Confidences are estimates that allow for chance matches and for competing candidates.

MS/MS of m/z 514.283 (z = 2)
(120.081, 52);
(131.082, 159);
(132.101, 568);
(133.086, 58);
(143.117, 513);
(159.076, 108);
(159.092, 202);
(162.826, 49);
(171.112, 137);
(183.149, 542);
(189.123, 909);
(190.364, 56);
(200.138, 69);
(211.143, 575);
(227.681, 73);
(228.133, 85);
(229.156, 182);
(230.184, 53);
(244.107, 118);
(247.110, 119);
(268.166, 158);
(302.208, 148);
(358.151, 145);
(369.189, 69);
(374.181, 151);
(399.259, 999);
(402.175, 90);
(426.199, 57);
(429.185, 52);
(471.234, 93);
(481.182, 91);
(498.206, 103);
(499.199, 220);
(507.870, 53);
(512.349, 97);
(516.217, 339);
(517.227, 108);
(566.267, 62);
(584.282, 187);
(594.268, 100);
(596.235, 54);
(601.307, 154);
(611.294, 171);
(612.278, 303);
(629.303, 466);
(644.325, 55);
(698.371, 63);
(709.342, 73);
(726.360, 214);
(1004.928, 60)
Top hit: SAGWNIPIGL 0.99
Calculated monoisotopic mass: 1026.5498 Da | Explained intensity: 77% | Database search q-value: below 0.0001 | Species: Homo sapiens | Peptide ends: one end was not made by the enzyme | Stretches of unproven order: S1-A2, G3-W4
Matched peaks: a2 131.082, y1 132.101, b2 159.076, immonium W 159.092, y2-H2O 171.112, int. IP-CO 183.149, y2 189.123, int. NI-CO 200.138, int. IP 211.143, int. NI 228.133, int. GW 244.107, int. PIG 268.166, y3 302.208, int. GWN 358.151, a4 374.181, y4 399.259, b4 402.175, int. AGWN 429.185, int. GWNI 471.234, b5-H2O 498.206, b5-NH3 499.199, y5 512.349, b5 516.217, a6 601.307, b6-H2O 611.294, b6-NH3 612.278, b6 629.303, b7 726.360

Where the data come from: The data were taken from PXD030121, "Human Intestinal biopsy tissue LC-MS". The sample was taken from Homo sapiens. Experimental condition: material: colon biopsy tissue; clinical group: severe ulcerative colitis; treatment: none (no infliximab history). The protease used was trypsin. Mass spectrometer: Orbitrap Exploris 480. Fragmentation method: HCD.